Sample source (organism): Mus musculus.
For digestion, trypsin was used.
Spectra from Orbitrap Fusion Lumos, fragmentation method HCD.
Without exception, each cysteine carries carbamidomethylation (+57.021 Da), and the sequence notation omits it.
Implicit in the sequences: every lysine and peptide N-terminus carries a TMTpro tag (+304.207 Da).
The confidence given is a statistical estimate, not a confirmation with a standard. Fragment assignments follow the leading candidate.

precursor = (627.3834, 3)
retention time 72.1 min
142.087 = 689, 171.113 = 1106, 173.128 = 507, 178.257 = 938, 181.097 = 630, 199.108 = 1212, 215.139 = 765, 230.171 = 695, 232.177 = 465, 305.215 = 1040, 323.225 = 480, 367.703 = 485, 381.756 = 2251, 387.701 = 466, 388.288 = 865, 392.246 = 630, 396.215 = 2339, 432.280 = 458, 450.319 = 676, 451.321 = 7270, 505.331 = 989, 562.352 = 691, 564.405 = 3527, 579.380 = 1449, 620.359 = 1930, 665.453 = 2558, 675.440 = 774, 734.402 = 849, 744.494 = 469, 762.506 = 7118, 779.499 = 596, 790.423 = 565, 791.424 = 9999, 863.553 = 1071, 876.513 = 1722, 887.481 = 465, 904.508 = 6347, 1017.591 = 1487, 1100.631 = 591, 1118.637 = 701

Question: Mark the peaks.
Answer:
  451.32 y1 +K
  564.41 y2 +L
  665.45 y3 +T
  762.51 y4 +P
  381.76 y4++
  863.55 y5 +T
  432.28 y5++
  392.25 b1 +S
  505.33 b2 +I
  620.36 b3 +D
  734.40 b4 +N
  791.42 b5 +G
  904.51 b6 +L
  1017.59 b7 +L
  1118.64 b8 +T
  744.49 y4-H2O
  887.48 b6-NH3
  1100.63 b8-H2O
  876.51 a6
  171.11 int GL
  181.10 int TP-H2O
  199.11 int TP
  215.14 int LT
  305.22 whole tag

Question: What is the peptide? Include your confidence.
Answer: SIDNGLLTPTLK - 99%

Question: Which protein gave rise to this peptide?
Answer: Long-chain-fatty-acid--CoA ligase 1 (Acsl1, P41216), residues 665 to 676.

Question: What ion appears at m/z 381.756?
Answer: At m/z 381.756 the ion is y4++, which denotes the last 4 residues (PTLK), charge 2+.

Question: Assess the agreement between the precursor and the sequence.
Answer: Against the calculated m/z of 627.3831, the error is +0.4 ppm.

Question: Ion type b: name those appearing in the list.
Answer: b1, b2, b3, b4, b5, b6, b7 and b8.